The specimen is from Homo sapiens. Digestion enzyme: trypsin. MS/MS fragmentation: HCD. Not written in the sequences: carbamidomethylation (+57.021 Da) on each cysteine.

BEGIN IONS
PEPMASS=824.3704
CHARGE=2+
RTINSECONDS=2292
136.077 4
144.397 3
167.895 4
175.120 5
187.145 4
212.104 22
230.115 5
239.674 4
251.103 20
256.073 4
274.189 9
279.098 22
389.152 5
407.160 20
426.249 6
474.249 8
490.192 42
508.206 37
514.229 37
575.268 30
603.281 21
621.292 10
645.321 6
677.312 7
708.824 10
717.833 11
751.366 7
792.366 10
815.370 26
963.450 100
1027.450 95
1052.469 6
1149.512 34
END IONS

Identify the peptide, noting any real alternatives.
DYQTLPDGHM(+15.99)PAMR - firm, 98%

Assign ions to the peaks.
y9-CH4SO = 963.450 | b9 = 1027.450 | b4-H2O = 490.192 | b4 = 508.206 | b9++ = 514.229 | y7 = 815.370 | internal QT-H2O = 212.104 | b2 = 279.098 | b5-H2O = 603.281 | a2 = 251.103 | b3 = 407.160 | precursor-CH4SO++ = 792.366 | b5 = 621.292 | y4 = 474.249 | y7-CH4SO = 751.366 | b3-H2O = 389.152 | internal QT = 230.115 | y1 = 175.120 | Y immonium = 136.077